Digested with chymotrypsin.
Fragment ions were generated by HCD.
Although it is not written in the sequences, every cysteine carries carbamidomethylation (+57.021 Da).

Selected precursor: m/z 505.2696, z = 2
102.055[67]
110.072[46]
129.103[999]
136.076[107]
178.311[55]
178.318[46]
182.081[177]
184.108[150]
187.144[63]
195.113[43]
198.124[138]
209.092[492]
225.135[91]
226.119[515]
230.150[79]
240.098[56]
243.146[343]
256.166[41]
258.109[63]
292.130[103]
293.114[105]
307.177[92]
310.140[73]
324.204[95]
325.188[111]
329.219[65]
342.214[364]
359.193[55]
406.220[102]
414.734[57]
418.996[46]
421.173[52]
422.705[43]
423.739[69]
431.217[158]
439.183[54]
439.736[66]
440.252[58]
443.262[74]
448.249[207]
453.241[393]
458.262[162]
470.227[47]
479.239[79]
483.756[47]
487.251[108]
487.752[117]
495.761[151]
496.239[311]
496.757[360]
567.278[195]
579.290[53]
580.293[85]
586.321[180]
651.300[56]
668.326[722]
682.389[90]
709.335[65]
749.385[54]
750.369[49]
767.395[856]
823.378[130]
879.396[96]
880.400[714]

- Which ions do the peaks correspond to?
  182.081 [y1 +Y], 310.140 [y2 +Q], 439.183 [y3 +E], 567.278 [y4 +K], 668.326 [y5 +T], 767.395 [y6 +V], 448.249 [y7 2+ +K], 243.146 [b2 +NK], 342.214 [b3 +V], 443.262 [b4 +T], 414.734 [b7 2+ +KEQ], 292.130 [y2-H2O], 293.114 [y2-NH3], 421.173 [y3-H2O], 651.300 [y5-NH3], 749.385 [y6-H2O], 750.369 [y6-NH3], 439.736 [y7-NH3 2+], 225.135 [b2-H2O], 226.119 [b2-NH3], 324.204 [b3-H2O], 325.188 [b3-NH3], 682.389 [b6-H2O], 406.220 [b7-NH3 2+], 496.757 [parent-NH3 2+], 230.150 [TK internal], 240.098 [EQ-H2O internal], 258.109 [EQ internal], 329.219 [KVT internal], 359.193 [TKE internal], 458.262 [VTKE internal], 487.251 [TKEQ internal], 102.055 [E immonium], 136.076 [Y immonium]

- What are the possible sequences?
  1. NKVTKEQY: firm, 99%

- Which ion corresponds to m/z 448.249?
  The identity of the m/z 448.249 peak is y7 2+: the last 7 residues (KVTKEQY), charge 2+.

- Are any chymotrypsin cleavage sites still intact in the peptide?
  Zero missed sites.

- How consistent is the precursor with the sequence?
  Since the calculated m/z is 505.2693, the error works out to +0.6 ppm.

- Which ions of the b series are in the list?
  b2, b3, b4 and b7.